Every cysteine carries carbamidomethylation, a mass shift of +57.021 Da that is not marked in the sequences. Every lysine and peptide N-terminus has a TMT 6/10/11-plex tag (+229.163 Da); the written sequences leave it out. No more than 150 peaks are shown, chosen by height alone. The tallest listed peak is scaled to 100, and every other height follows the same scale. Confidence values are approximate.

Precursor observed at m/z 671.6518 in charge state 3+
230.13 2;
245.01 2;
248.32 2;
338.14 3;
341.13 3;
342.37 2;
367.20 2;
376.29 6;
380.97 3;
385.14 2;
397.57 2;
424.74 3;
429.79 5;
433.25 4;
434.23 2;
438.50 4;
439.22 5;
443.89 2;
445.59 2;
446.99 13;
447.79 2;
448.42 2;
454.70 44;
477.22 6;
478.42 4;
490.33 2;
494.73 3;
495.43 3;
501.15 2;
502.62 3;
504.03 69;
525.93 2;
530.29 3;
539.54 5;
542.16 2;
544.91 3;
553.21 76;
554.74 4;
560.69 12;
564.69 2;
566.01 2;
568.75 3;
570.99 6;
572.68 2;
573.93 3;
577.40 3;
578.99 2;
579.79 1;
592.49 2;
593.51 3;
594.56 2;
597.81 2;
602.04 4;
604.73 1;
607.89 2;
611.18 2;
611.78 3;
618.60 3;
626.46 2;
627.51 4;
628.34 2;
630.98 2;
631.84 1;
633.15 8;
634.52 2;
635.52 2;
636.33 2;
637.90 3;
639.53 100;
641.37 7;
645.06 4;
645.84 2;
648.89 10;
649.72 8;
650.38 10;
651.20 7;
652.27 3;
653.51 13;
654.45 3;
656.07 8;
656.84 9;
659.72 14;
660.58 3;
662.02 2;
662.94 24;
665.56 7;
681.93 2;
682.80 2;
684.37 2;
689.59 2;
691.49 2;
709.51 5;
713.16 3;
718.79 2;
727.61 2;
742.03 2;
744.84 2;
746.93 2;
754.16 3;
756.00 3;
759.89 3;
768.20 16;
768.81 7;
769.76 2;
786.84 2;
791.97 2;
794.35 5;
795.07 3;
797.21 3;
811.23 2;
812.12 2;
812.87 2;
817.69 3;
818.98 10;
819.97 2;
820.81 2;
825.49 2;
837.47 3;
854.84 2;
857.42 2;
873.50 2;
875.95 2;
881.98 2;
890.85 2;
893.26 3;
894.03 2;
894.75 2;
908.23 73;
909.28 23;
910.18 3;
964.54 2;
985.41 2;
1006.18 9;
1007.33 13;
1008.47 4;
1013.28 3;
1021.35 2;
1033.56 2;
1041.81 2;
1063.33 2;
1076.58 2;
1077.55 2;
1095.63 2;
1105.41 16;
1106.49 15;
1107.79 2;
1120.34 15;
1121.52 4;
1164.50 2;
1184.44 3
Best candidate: SSEM[Oxidation]NVLVPQDDDYR
Confidence: 80%
Precursor neutral mass: 2011.934 Da
Ions assigned:
553.21 → b8++
908.23 → y7
504.03 → y8++ or b7++
454.70 → y7++
909.28 → y7 iso1
1105.41 → b8
1120.34 → y9
1007.33 → y8
560.69 → y9++
656.84 → b10-H2O++
1121.52 → y9 iso1
1008.47 → y8 iso1
893.26 → b6
338.14 → y2

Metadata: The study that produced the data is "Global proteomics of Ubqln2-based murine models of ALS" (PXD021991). The study covers Homo sapiens and Mus musculus. Conditions of this sample: material: hippocampus; tmt channels: Ubqln2 knockout and wild type littermates mixed; method: TMT10-plex SPS-MS3, Orbitrap Fusion; fraction: 5. The protein sample was treated with trypsin for digestion. MS/MS fragmentation: CID. Expect fragment mass errors of up to 0.5 m/z.